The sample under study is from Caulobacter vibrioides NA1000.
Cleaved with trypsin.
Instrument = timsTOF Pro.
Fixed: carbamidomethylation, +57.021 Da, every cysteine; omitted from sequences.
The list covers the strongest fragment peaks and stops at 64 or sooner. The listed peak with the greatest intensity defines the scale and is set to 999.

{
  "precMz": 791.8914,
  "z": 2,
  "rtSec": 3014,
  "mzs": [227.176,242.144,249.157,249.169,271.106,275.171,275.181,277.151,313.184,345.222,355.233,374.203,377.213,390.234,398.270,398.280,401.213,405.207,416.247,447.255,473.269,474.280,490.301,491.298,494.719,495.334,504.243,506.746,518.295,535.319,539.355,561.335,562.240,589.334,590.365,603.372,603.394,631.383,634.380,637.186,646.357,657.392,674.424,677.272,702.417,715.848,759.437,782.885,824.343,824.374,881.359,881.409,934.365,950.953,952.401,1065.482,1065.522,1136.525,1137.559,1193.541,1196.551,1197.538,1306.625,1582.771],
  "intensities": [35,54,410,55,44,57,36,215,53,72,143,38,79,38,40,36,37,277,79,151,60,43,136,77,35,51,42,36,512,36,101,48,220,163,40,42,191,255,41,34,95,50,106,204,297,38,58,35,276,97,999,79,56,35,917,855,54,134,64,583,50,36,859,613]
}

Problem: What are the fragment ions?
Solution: y4 (562.240); y5 +D (677.272); y6 +F (824.343); y7 +G (881.359); y8 +A (952.401); y9 +L (1065.482); y10 +A (1136.525); y11 +G (1193.541); y12 +L (1306.625); b2 +YL (277.151); b3 +L (390.234); b4 +G (447.255); b5 +A (518.295); b6 +L (631.383); b7 +A (702.417); b8 +G (759.437); a2 (249.157); a5 (490.301); a7 (674.424); prec-H2O(2+) (782.885); prec (1582.771); int. LL (227.176); int. GALA (313.184); int. LLGA (355.233)

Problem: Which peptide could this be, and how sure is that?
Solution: YLLGALAGFDEEER (99%)

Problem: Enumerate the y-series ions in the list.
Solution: y4, y5, y6, y7, y8, y9, y10, y11 and y12.

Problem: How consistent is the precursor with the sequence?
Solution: Compared with the calculated m/z (791.8910), the error amounts to +0.5 ppm.